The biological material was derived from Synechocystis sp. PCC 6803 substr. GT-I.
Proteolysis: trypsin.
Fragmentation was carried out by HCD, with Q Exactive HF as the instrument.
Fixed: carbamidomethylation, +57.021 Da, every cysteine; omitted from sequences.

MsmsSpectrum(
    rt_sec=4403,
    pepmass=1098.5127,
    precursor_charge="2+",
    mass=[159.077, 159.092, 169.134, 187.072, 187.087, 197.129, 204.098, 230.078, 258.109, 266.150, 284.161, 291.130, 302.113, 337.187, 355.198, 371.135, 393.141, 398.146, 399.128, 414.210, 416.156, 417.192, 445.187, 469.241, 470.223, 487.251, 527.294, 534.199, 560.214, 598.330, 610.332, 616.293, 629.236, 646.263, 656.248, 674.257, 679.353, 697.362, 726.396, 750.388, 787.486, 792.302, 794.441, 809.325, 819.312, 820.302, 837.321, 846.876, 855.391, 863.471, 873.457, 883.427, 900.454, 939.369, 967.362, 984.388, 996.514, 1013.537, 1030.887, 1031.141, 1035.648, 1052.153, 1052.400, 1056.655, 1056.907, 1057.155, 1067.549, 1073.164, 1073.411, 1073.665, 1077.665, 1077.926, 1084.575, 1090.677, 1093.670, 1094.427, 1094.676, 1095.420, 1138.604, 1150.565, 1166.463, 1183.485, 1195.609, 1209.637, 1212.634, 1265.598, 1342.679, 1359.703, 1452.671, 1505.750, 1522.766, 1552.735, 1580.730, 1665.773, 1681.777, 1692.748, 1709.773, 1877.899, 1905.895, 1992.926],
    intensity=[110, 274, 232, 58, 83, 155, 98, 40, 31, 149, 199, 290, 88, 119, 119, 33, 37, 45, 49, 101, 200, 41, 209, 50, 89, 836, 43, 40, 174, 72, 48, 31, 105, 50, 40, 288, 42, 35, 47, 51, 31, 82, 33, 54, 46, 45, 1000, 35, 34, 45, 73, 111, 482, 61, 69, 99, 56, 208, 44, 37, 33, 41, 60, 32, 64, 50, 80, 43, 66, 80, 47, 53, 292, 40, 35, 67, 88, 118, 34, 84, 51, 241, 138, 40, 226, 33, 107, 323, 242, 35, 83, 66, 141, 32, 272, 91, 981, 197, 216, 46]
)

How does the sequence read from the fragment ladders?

The precursor ion (m/z 1098.5127, charge 2+) has a neutral mass of 2195.011 Da.

For the y series, read from the C-terminus and start from water plus a proton (19.018):
y2 204.098: +185.080 = a gap that fits A + N, or G + Q (order open)
y3 291.130: +87.032 = S
y5 487.251: +196.121 = a gap that fits P + V (order open)
y6 616.293: +129.042 = E
y8 900.454: +284.161 = a gap that fits Q + R (order open)
y9 1013.537: +113.083 = L/I
y10 1084.575: +71.038 = A
y11 1212.634: +128.059 = Q
y12 1359.703: +147.069 = F
y13 1522.766: +163.063 = Y
Difference between MH+ and the last y ion: 673.25 = an unresolved gap

b series, read from the N-terminus, beginning at a proton (1.007):
b? 445.187: +444.180 = an unresolved gap
b? 560.214: +115.027 = D
b? 674.257: +114.043 = N
b? 837.321: +163.064 = Y
b? 984.388: +147.067 = F
b? 1183.485: +199.097 = a gap that fits A + Q (order open)
b? 1452.671: +269.186 = a gap that fits L/I + R (order open)
b? 1580.730: +128.059 = Q
b? 1709.773: +129.043 = E
b? 1905.895: +196.122 = a gap that fits P + V (order open)
b? 1992.926: +87.031 = S
End of the b ladder to MH+ - H2O: 185.08 = a gap that fits A + N, or G + Q (order open)

Given the precursor mass, the b ion at 1452.671 and the y ion at 900.454 break bonds that are 156.10 apart: R

These singly charged ions give only part of the sequence: <gap 444.180>DNYFQALRQE<gap 196.122>S<gap 185.080>. Leu and Ile weigh the same, so both are written L.

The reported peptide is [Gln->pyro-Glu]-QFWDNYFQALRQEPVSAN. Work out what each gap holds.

Gap 444.180 -> [Gln->pyro-Glu]-QFW (444.180)
Gap 196.122 -> PV (196.121)
Gap 185.080 -> AN (185.080)
Peptide mass: 2195.007 Da (calculated).

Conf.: 99%
Explained peaks: 159.077 [internal SA], 159.092 [imm(W)], 169.134 [internal PV-28], 187.072 [y(2)-17], 197.129 [internal PV], 204.098 [y(2)], 230.078 [internal DN], 258.109 [internal QE], 266.150 [internal PVS-18], 284.161 [internal PVS], 291.130 [y(3)], 302.113 [internal WD], 355.198 [internal PVSA], 393.141 [internal DNY], 414.210 [internal RQE], 416.156 [internal WDN], 417.192 [a(3)], 445.187 [b(3)], 469.241 [y(5)-18], 470.223 [y(5)-17], 487.251 [y(5)], 527.294 [internal LRQE], 560.214 [b(4)], 616.293 [y(6)], 646.263 [a(5)], 656.248 [b(5)-18], 674.257 [b(5)], 809.325 [a(6)], 819.312 [b(6)-18], 837.321 [b(6)], 846.876 [b(13)-17^2+], 855.391 [b(13)^2+], 883.427 [y(8)-17], 900.454 [y(8)], 967.362 [b(7)-17], 984.388 [b(7)], 996.514 [y(9)-17], 1013.537 [y(9)], 1067.549 [y(10)-17], 1084.575 [y(10)], 1094.427 [b(8)-18], 1095.420 [b(8)-17], 1166.463 [b(9)-17], 1183.485 [b(9)], 1195.609 [y(11)-17], 1212.634 [y(11)], 1342.679 [y(12)-17], 1359.703 [y(12)], 1452.671 [b(11)], 1505.750 [y(13)-17], 1522.766 [y(13)], 1552.735 [a(12)], 1580.730 [b(12)], 1681.777 [a(13)], 1692.748 [b(13)-17], 1709.773 [b(13)], 1877.899 [a(15)], 1905.895 [b(15)], 1992.926 [b(16)]